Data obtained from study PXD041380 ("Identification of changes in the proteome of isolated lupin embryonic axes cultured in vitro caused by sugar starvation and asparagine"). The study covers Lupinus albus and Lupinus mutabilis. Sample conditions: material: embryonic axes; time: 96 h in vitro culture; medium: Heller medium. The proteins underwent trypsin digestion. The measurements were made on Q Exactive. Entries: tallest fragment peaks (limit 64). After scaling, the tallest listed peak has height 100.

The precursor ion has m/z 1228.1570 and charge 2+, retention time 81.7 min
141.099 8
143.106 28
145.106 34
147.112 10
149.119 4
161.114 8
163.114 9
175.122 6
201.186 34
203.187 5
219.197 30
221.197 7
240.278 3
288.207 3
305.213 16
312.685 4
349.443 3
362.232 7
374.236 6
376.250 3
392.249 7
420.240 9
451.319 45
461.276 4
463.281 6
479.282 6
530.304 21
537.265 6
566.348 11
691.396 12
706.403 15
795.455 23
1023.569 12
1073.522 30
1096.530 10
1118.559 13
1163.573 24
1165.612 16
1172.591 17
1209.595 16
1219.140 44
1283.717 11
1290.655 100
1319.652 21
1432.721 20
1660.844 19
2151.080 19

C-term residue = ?
K = lysine.

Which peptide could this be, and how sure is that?
(itraq8)-SSLNHDDVFILDTQDK(itraq8), probability 90%

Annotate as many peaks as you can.
305.213 = whole tag, 392.249 = b(1), 451.319 = y(1), 479.282 = b(2), 566.348 = y(2), 706.403 = b(4), 795.455 = y(4), 1023.569 = y(6), 1073.522 = b(7), 1172.591 = b(8), 1219.140 = precursor-18^2, 1283.717 = y(8), 1319.652 = b(9), 1432.721 = b(10), 1660.844 = b(12)

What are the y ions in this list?
y1, y2, y4, y6 and y8.

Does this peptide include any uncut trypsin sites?
Count: 0.

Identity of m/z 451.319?
The ion observed at m/z 451.319 is y(1). It represents the last residue (K), charge 1+.